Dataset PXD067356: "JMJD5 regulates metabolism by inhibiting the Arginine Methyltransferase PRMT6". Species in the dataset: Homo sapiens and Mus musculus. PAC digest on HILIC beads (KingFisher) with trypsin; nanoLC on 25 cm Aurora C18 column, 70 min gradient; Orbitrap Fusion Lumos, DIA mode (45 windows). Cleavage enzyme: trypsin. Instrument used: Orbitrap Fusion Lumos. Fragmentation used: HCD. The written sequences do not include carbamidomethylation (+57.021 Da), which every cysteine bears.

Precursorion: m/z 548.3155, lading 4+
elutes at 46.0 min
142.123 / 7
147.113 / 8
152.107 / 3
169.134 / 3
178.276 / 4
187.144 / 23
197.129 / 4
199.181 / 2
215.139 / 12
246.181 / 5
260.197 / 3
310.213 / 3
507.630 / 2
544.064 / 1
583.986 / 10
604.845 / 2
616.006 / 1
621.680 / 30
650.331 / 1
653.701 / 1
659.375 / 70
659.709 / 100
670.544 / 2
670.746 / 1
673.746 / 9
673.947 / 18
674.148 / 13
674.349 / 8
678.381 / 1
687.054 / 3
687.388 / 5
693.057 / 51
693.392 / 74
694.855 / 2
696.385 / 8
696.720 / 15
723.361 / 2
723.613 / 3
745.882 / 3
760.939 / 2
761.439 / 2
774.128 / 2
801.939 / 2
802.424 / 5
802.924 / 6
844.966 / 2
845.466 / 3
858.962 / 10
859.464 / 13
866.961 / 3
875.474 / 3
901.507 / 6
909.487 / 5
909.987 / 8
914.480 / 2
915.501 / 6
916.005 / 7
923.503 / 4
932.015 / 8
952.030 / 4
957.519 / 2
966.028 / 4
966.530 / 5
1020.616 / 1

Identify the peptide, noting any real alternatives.
LTILNDRGVGMLTRLYNIK (0.99)

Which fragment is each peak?
y(17)+++ M+1 = 659.709 | y(18)+++ M+1 = 693.392 | y(17)+++ = 659.375 | y(18)+++ = 693.057 | y(16)+++ = 621.680 | a(2) = 187.144 | b(2) = 215.139 | y(15)+++ = 583.986 | y(1) = 147.113 | y(16)++ = 932.015 | b(17)++ M+1 = 966.530 | b(2)-H2O = 197.129 | b(17)++ = 966.028 | y(16)-NH3++ = 923.503 | b(3)-H2O = 310.213 | y(15)++ = 875.474 | y(15)-NH3++ = 866.961 | y(2) = 260.197 | y(13)++ M+1 = 761.439 | b(17)-NH3++ = 957.519 | y(13)++ = 760.939 | y(13)+++ = 507.630 | y(10)++ = 604.845 | y(8) = 1020.616 | prec-NH3++++ = 544.064

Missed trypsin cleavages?
Missed cleavages: 2; C-terminal to R7 and R14.

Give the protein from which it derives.
Nck-associated protein 1 (NCKAP1, Q9Y2A7, Homo sapiens), residues 17 to 35; it is shared, with other genes numbering 1.